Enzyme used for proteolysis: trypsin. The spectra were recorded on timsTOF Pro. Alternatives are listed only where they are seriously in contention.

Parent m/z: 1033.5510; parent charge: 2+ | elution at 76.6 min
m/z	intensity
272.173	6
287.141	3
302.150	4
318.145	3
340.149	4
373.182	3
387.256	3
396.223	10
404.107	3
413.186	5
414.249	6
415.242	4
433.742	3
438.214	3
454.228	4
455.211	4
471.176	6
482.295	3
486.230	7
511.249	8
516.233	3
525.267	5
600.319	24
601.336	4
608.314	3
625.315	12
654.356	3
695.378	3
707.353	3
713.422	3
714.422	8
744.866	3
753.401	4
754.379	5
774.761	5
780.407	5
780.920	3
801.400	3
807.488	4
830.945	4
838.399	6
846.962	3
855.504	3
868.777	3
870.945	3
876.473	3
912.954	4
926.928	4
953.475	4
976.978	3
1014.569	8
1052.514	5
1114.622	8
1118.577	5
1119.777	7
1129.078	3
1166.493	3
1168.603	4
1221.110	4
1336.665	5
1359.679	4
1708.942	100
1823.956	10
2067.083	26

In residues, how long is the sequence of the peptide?
19 residues.

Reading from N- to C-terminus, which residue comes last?
Arginine (R)

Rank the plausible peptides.
ELDPGLQEAVSTLIWAAPR
Conf.: 99%

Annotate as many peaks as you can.
272.17: y2; 340.15: b3-H2O; 396.22: int(PGLQ); 414.25: y4; 455.21: b4; 525.27: int(PGLQE); 600.32: y5; 625.32: b6; 713.42: y6; 953.48: b9; 1014.57: y9; 1052.51: b10; 1336.67: b13-NH3; 1708.94: y16; 1823.96: y17

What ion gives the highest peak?
That's y16 at m/z 1708.942, in other words the last 16 residues (PGLQEAVSTLIWAAPR), charge 1+.

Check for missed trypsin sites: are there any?
Missed sites: 0.

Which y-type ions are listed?
y2, y4, y5, y6, y9, y16 and y17.